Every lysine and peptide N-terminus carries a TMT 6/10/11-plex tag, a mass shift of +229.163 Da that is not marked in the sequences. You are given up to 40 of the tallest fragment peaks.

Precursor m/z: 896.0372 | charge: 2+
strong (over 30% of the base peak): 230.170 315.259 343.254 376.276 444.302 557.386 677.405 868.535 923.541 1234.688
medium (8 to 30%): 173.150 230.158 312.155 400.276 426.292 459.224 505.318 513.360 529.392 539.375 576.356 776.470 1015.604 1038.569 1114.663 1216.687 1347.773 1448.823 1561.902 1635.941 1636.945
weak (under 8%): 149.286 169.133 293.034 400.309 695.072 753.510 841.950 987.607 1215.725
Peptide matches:
1) ITLPVDFVTAEK: 99%
Molecular formula: C78[13C]8H141N15[15N]2O23; Error: +0.2 ppm; Source protein: Phosphoglycerate kinase (PGK1, A0A8C0Z0D9); Taxon: Canis lupus; Observed mass: 1790.060 Da
Identified fragments: tag ion = 230.170, int(PVD) = 312.155, a1 = 315.259, b1 = 343.254, y1 = 376.276, b2-H2O = 426.292, b2 = 444.302, int(PVDF) = 459.224, y2 = 505.318, a3 = 529.392, b3-H2O = 539.375, b3 = 557.386, y3 = 576.356, y4 = 677.405, b5 = 753.510, y5 = 776.470, b6 = 868.535, y6 = 923.541, a7 = 987.607, b7 = 1015.604, y7 = 1038.569, b8 = 1114.663, b9 = 1215.725, y9-H2O = 1216.687, y9 = 1234.688, y10 = 1347.773, y11 = 1448.823

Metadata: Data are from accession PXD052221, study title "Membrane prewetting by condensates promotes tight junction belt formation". Taxonomy: Canis lupus familiaris. Recorded for this sample: strain: MDCK-II. The proteins had been digested by trypsin. Mass spectrometer: Orbitrap Fusion Lumos.